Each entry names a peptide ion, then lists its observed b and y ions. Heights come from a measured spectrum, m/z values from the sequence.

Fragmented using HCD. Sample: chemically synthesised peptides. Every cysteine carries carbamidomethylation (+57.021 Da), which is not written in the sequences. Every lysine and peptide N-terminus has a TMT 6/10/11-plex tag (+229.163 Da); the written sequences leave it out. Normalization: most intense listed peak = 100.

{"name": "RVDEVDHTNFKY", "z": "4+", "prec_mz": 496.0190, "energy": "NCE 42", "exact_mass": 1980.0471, "mz_values": [472.256, 300.687, 539.339, 365.208, 686.407, 943.505, 540.785, 800.450, 414.742, 360.859, 600.367, 729.409, 182.081, 193.639, 394.542, 828.478, 901.498, 432.556], "intensity_values": [100, 26, 16, 13, 9, 9, 7, 7, 6, 4, 4, 4, 2, 2, 2, 2, 2, 1], "ann": ["b6++", "b3++", "y2+", "b4++", "y3+", "b6+", "b7++", "y4+", "b5++", "b7+++", "b3+", "b4+", "y1+", "b1++", "b8+++", "b5+", "y5+", "b9+++"]}

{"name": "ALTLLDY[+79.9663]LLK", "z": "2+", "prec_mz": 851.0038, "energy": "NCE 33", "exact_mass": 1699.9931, "mz_values": [376.276, 301.207, 856.534, 628.423, 845.474, 515.339, 414.291, 1073.584, 960.500, 489.360, 741.507, 1287.716, 602.444, 1186.669, 1400.800], "intensity_values": [100, 40, 39, 36, 35, 34, 31, 30, 22, 19, 17, 17, 14, 13, 12], "ann": ["y1+", "b1+", "b6+", "b4+", "y4+", "b3+", "b2+", "y6+", "y5+", "y2+", "b5+", "y8+", "y3+", "y7+", "y9+"]}

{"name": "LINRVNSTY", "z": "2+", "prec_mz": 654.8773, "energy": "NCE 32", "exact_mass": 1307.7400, "mz_values": [966.500, 283.129, 564.340, 182.081, 343.254, 456.338, 363.745, 853.416, 513.817, 570.381, 470.301, 739.373, 939.594], "intensity_values": [100, 88, 71, 70, 70, 49, 43, 42, 31, 26, 25, 21, 13], "ann": ["y8+", "y2+", "b8++", "y1+", "b1+", "b2+", "b4++", "y7+", "b7++", "b3+", "b6++", "y6+", "b6+"]}

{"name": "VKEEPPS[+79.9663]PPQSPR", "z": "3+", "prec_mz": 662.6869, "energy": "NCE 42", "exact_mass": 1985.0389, "mz_values": [681.368, 472.794, 521.321, 408.273, 175.119, 584.315, 272.172, 329.239, 750.399, 341.188, 359.204, 343.752, 815.539, 487.262, 686.497, 292.661, 521.740, 569.847], "intensity_values": [100, 95, 63, 46, 26, 20, 19, 16, 13, 12, 10, 9, 9, 5, 5, 4, 3, 3], "ann": ["y6+", "b4++", "b5++", "b3++", "y1+", "y5+", "y2+", "b1+", "b9++", "y6++", "y3+", "b2++", "b3+", "y4+", "b2+", "y5++", "y9++", "b6++"]}

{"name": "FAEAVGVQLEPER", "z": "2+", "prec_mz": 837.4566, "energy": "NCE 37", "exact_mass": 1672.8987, "mz_values": [401.214, 804.445, 648.355, 175.119, 577.318, 377.239, 747.424, 1297.675, 1097.595, 903.514, 448.276, 927.489, 1031.572, 1226.638, 1026.558, 1273.699, 530.257, 643.341, 771.400, 1144.656, 870.468, 304.162], "intensity_values": [100, 68, 66, 64, 62, 53, 40, 37, 34, 32, 30, 30, 29, 18, 17, 12, 9, 9, 9, 8, 5, 2], "ann": ["y3+", "b6+", "b4+", "y1+", "b3+", "b1+", "b5+", "y12+", "y10+", "b7+", "b2+", "y8+", "b8+", "y11+", "y9+", "b10+", "y4+", "y5+", "y6+", "b9+", "y7+", "y2+"]}

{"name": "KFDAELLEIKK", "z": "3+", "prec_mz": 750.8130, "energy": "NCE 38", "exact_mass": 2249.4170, "mz_values": [376.276, 525.305, 425.265, 849.523, 581.847, 587.428, 423.812, 733.534, 702.911, 701.458, 638.389, 975.660, 601.418, 488.334, 846.618, 544.876, 1088.744, 832.505, 938.082, 1404.814, 1275.771, 1162.687, 367.270, 1401.908, 1201.828, 294.218], "intensity_values": [100, 73, 57, 57, 53, 45, 42, 42, 41, 39, 37, 30, 29, 25, 25, 21, 19, 18, 17, 16, 15, 11, 9, 9, 7, 5], "ann": ["y1+", "b5++", "b3++", "b3+", "b6++", "b1+", "y3++", "y2+", "b8++", "y8++", "b7++", "y4+", "y6++", "y4++", "y3+", "y5++", "y5+", "y10++", "b10++", "b8+", "b7+", "b6+", "y2++", "y8+", "y6+", "b1++"]}

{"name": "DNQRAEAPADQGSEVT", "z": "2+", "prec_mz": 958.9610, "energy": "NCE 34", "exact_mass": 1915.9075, "mz_values": [649.320, 849.898, 345.197, 785.376, 899.432, 713.350, 741.860, 943.479, 1014.517, 1297.633, 219.134, 591.807, 120.066, 459.240, 556.288, 587.299, 620.289, 743.400, 903.405, 1572.725, 814.437, 974.443, 1182.606, 1425.692], "intensity_values": [100, 44, 13, 13, 12, 10, 10, 7, 6, 6, 4, 4, 2, 2, 2, 2, 2, 2, 2, 2, 1, 1, 1, 1], "ann": ["b10++", "b14++", "b1+", "b13++", "b15++", "b11++", "b12++", "b6+", "b7+", "b10+", "y2+", "b9++", "y1+", "b2+", "b8++", "b3+", "y6+", "b4+", "y9+", "y15+", "b5+", "y10+", "b9+", "b11+"]}